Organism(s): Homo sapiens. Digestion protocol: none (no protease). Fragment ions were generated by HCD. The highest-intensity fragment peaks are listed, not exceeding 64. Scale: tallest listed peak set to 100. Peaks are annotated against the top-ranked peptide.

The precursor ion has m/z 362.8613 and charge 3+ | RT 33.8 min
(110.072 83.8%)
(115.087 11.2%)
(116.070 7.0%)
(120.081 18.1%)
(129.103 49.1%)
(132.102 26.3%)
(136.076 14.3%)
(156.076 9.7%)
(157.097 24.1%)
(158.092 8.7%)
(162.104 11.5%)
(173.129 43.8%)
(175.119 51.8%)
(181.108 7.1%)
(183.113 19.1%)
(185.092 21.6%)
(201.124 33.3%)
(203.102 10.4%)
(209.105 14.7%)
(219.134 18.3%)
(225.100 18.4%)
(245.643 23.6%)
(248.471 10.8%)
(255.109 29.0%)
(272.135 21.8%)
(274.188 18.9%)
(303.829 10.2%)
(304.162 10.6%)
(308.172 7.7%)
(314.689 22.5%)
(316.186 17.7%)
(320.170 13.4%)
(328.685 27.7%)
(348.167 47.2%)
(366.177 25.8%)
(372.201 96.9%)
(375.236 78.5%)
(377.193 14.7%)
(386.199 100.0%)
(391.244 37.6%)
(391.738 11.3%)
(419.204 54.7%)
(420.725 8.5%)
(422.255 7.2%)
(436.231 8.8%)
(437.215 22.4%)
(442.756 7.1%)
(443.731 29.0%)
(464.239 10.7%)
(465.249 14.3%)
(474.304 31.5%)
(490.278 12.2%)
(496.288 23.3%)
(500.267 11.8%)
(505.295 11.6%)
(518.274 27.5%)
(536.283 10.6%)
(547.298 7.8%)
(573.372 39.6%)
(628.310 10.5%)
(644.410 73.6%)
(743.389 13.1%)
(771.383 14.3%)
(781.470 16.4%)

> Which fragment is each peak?
b6^2+	386.199
imm. H	110.072
b3	419.204
y2-18	201.124
b2-17	255.109
y1	132.102
b2	272.135
y2	219.134
imm. F	120.081
y3	316.186
b6-18^2+	377.193
b6	771.383
b4	547.298

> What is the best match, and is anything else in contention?
DRFKSHPSL - very high, 99%

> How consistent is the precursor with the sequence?
By calculation the m/z is 362.8612, which means an error of +0.3 ppm.

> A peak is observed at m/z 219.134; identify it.
The peak at m/z 219.134 is assigned to y2, which represents the last 2 residues (SL), charge 1+.

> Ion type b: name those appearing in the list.
b2, b3, b4 and b6.

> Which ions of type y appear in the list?
y1, y2 and y3.